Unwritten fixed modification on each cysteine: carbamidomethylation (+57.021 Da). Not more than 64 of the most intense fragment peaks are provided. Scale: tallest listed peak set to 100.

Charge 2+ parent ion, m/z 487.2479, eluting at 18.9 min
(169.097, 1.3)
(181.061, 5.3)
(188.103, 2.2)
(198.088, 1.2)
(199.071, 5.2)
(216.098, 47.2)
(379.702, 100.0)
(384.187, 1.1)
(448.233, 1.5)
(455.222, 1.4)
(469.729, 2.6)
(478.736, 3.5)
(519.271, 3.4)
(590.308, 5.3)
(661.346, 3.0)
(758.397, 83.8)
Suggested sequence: SQPAAALCR
Certainty: very strong
Could also be: none in contention
Mods: only the fixed ones | Intensity explained: 97% | Observed mass: 972.481 Da
Peak labels:
(169.097, 1.3) [internal PA]
(181.061, 5.3) [n/a]
(188.103, 2.2) [a2]
(198.088, 1.2) [b2-H2O]
(199.071, 5.2) [b2-NH3]
(216.098, 47.2) [b2]
(379.702, 100.0) [y7++]
(384.187, 1.1) [b4]
(448.233, 1.5) [y3]
(455.222, 1.4) [b5]
(469.729, 2.6) [n/a]
(478.736, 3.5) [prec-NH3++]
(519.271, 3.4) [y4]
(590.308, 5.3) [y5]
(661.346, 3.0) [y6]
(758.397, 83.8) [y7]

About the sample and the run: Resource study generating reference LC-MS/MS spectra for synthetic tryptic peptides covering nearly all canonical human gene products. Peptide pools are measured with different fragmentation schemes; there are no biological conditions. Conditions of this sample: run type: standard. The experiment used HCD for fragmentation. The peptides are synthetic standards.